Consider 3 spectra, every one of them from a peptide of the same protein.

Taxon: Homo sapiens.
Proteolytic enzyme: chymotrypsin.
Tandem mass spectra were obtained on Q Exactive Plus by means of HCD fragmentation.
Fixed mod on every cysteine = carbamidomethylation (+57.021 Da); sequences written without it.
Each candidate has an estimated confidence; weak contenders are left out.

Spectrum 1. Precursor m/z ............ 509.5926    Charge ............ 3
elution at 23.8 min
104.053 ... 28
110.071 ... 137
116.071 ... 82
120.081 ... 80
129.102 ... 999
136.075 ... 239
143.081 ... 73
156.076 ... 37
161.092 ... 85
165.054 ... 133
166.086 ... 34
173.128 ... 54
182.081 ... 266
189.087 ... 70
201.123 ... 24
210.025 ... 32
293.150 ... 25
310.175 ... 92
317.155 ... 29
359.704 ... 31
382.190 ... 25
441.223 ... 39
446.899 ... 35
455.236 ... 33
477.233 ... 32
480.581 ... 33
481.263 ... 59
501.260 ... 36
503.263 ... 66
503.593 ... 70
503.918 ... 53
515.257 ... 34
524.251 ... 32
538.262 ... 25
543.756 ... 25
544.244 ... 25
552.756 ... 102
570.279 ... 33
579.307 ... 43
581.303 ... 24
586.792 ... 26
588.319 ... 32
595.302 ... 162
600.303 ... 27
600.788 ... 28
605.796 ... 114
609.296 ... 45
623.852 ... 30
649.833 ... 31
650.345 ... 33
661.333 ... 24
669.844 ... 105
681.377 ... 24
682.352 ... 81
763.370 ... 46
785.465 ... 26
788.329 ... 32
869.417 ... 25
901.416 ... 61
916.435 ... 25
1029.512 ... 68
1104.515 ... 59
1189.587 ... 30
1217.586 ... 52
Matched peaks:
m/z 182.081: y1 +Y
m/z 310.175: y2 +K
m/z 570.279: y9++
m/z 605.796: y10++ +A
m/z 669.844: y11++ +K
m/z 446.899: y11+++
m/z 480.581: y12+++ +T
m/z 189.087: b2 +ST
m/z 524.251: b9++
m/z 1104.515: b10 +G
m/z 552.756: b10++
m/z 1217.586: b11 +L
m/z 609.296: b11++
m/z 293.150: y2-NH3
m/z 661.333: y11-NH3++
m/z 543.756: b10-H2O++
m/z 544.244: b10-NH3++
m/z 600.788: b11-NH3++
m/z 161.092: a2
m/z 503.593: p-H2O+++
m/z 503.918: p-NH3+++
m/z 104.053: immonium M
m/z 136.075: immonium Y
Call: STKAMREENGLKY
Conf.: very strong, 99%
Alternative assignments: none found

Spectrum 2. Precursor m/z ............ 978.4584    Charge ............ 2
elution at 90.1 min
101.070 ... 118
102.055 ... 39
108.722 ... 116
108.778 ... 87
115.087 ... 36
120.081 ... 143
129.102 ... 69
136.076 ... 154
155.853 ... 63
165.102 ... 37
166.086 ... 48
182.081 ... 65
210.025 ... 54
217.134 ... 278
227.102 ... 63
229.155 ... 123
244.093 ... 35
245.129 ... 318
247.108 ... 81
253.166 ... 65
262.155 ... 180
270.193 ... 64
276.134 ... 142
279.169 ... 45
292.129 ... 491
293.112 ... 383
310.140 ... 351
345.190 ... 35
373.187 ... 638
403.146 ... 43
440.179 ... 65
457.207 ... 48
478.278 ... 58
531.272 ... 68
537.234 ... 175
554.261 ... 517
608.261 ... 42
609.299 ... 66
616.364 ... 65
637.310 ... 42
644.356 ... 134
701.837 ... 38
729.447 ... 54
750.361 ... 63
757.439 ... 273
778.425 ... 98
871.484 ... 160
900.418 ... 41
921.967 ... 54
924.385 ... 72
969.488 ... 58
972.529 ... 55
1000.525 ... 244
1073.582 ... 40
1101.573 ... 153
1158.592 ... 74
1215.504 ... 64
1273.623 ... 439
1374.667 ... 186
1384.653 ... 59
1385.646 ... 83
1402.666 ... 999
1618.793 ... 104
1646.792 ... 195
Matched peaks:
m/z 182.081: y1 +Y
m/z 310.140: y2 +Q
m/z 457.207: y3 +F
m/z 554.261: y4 +P
m/z 270.193: b2 +IR
m/z 531.272: b4 +TC
m/z 644.356: b5 +L
m/z 757.439: b6 +L
m/z 871.484: b7 +N
m/z 1000.525: b8 +E
m/z 1101.573: b9 +T
m/z 1158.592: b10 +G
m/z 1273.623: b11 +D
m/z 637.310: b11++
m/z 1402.666: b12 +E
m/z 701.837: b12++
m/z 750.361: b13++ +P
m/z 1646.792: b14 +F
m/z 292.129: y2-H2O
m/z 293.112: y2-NH3
m/z 440.179: y3-NH3
m/z 537.234: y4-NH3
m/z 253.166: b2-NH3
m/z 1384.653: b12-H2O
m/z 1385.646: b12-NH3
m/z 616.364: a5
m/z 729.447: a6
m/z 972.529: a8
m/z 1073.582: a9
m/z 1374.667: a12
m/z 1618.793: a14
m/z 217.134: int PF-CO
m/z 227.102: int EP
m/z 244.093: int NE
m/z 245.129: int PF
m/z 276.134: int FQ
m/z 373.187: int PFQ
m/z 403.146: int ETGD
m/z 101.070: immonium Q
m/z 102.055: immonium E
m/z 120.081: immonium F
m/z 136.076: immonium Y
Call: IRTCLLNETGDEPFQY
Conf.: very strong, 99%
Alternative assignments: none found

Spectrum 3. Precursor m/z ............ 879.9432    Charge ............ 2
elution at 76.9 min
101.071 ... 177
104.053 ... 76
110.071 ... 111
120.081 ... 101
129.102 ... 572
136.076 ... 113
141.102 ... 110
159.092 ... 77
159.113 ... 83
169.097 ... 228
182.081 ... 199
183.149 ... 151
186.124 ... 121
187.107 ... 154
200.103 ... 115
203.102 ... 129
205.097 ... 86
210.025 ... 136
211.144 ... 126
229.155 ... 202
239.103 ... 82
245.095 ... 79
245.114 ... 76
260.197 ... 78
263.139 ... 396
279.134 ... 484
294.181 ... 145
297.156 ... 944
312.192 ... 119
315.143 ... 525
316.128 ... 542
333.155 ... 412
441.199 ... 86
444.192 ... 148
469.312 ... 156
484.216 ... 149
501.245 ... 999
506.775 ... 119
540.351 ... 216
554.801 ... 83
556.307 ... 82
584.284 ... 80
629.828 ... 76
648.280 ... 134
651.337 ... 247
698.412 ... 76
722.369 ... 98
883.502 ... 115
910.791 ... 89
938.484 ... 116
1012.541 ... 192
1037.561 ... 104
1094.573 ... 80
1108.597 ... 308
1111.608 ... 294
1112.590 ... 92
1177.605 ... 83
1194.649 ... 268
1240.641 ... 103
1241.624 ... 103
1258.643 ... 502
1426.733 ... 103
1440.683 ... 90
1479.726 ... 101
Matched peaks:
m/z 205.097: y1 +W
m/z 333.155: y2 +Q
m/z 501.245: y4 +PA
m/z 648.280: y5 +M[+15.9949]
m/z 469.312: b5
m/z 540.351: b6 +A
m/z 698.412: b8 +GT
m/z 883.502: b10 +NA
m/z 1012.541: b11 +E
m/z 506.775: b11++
m/z 1111.608: b12 +V
m/z 556.307: b12++
m/z 1258.643: b13 +M[+15.9949]
m/z 629.828: b13++
m/z 1426.733: b15 +PA
m/z 315.143: y2-H2O
m/z 316.128: y2-NH3
m/z 484.216: y4-NH3
m/z 584.284: y5-CH4SO
m/z 1094.573: b12-NH3
m/z 1194.649: b13-CH4SO
m/z 1240.641: b13-H2O
m/z 1241.624: b13-NH3
m/z 101.071: a2
m/z 297.156: int PAQ
m/z 444.192: int M[+15.9949]PAQ
m/z 104.053: immonium M
m/z 159.092: immonium W
Call: AGVKIAGTNAEVM[+15.9949]PAQW
Conf.: very strong, 99%
Alternative assignments: none found

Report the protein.
Glutamine synthetase (GLUL, P15104).

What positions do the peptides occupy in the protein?
AGVKIAGTNAEVMPAQW (186-202), STKAMREENGLKY (257-269), IRTCLLNETGDEPFQY (356-371).

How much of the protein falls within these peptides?
That is 46 of 373 residues, so 12%.